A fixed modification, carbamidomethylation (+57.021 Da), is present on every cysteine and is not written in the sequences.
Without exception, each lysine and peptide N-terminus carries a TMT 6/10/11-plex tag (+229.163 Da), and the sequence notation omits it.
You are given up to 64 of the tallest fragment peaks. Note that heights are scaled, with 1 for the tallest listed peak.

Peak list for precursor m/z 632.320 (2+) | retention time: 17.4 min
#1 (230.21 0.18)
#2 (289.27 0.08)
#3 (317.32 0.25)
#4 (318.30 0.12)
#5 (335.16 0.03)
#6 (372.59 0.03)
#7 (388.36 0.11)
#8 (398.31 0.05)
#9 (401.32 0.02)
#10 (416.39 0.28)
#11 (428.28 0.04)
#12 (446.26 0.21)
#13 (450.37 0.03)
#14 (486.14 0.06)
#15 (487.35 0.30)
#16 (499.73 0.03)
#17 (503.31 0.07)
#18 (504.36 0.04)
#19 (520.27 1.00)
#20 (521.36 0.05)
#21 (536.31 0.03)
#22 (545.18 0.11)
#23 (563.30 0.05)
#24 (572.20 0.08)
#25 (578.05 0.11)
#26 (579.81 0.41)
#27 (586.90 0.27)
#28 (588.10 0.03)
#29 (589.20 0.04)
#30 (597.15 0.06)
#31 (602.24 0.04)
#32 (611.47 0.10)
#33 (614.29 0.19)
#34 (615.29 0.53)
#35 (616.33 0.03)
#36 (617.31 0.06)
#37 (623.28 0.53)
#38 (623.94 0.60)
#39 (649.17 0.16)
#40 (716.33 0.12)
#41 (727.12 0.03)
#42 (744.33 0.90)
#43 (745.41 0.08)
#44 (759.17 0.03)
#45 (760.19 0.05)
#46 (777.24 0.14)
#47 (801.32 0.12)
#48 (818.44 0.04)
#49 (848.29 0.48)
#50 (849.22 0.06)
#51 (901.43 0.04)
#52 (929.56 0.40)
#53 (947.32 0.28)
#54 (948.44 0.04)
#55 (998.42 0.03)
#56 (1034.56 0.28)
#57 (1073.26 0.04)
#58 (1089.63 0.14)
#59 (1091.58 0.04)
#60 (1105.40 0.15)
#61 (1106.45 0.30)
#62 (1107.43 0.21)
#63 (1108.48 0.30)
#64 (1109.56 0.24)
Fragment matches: {"289.27": "a(1)", "317.32": "b(1)", "335.16": "y(2)", "388.36": "a(2)", "398.31": "b(2)-H2O", "416.39": "b(2)", "446.26": "y(3)-NH3", "487.35": "b(3)", "503.31": "y(4)-NH3", "520.27": "y(4)", "521.36": "y(4) iso1", "615.29": "b(4)", "616.33": "b(4) iso1", "623.28": "parent-H2O^2", "649.17": "y(5)", "744.33": "b(5)", "745.41": "b(5) iso1", "759.17": "y(6)-H2O", "760.19": "y(6)-NH3", "777.24": "y(6)", "801.32": "b(6)", "848.29": "y(7)", "849.22": "y(7) iso1", "901.43": "a(7)", "929.56": "b(7)", "947.32": "y(8)", "948.44": "y(8) iso1", "1089.63": "b(8)"}
Best match: SVAQEGQCR
Assignment confidence: secure
Intensity explained: 59%
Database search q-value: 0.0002
Source protein: Ubiquitin carboxyl-terminal hydrolase isozyme L1 (Uchl1, Q9R0P9)
Location: 145-153
Taxon: Mus musculus
Observed mass: 1262.625 Da
Peptide ends: one end was not made by the enzyme

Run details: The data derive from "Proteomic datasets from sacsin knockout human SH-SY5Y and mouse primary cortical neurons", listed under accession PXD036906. Material from Mus musculus was analysed. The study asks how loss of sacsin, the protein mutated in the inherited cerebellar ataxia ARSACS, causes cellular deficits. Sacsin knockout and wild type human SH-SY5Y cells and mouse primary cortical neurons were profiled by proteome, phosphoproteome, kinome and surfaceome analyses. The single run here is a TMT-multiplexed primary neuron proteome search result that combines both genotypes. The proteins had been digested by trypsin. Peptide fragmentation: CID. Expect fragment mass errors of up to 0.5 m/z.